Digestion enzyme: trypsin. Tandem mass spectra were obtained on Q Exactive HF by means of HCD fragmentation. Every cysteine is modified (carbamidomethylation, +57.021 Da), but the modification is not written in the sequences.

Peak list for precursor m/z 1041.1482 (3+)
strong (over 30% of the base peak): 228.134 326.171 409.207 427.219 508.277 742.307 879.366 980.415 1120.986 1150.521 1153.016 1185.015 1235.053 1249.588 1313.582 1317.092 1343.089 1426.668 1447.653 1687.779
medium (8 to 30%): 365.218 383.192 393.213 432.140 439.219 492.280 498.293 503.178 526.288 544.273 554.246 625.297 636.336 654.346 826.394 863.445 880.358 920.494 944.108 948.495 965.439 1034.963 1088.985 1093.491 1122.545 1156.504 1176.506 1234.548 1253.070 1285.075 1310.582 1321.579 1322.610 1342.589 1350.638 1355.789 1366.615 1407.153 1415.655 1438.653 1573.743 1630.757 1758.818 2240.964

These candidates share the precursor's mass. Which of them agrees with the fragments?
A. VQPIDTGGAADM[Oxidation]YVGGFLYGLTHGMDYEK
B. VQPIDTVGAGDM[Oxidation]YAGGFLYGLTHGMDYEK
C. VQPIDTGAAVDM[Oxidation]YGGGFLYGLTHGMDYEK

Selected: B, VQPIDTVGAGDM[Oxidation]YAGGFLYGLTHGMDYEK. b and y ions matched to peaks: 18 for A, 24 for B and 18 for C.

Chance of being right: 0.99
Peaks accounted for: {"b2": 228.134, "internal PID": 326.171, "internal PIDT": 427.219, "y3": 439.219, "internal PIDTV": 526.288, "y4": 554.246, "b6-H2O": 636.336, "b6": 654.346, "y6": 742.307, "y7": 879.366, "y27^3": 965.439, "y8": 980.415, "y18^2": 1034.963, "y20-CH4SO^2": 1088.985, "y9": 1093.491, "y20^2": 1120.986, "y10": 1150.521, "y22-CH4SO^2": 1153.016, "y21^2": 1156.504, "y22-NH3^2": 1176.506, "y22^2": 1185.015, "y23^2": 1234.548, "y23^2 M+1": 1235.053, "y24-CH4SO^2": 1253.070, "y24^2": 1285.075, "y25-CH4SO^2": 1310.582, "y11": 1313.582, "y25^2": 1342.589, "y25^2 M+1": 1343.089, "y27-CH4SO^2": 1415.655, "y12": 1426.668, "y27-H2O^2": 1438.653, "y27^2": 1447.653, "y13": 1573.743, "y14": 1630.757, "y15": 1687.779, "y16": 1758.818, "y20": 2240.964}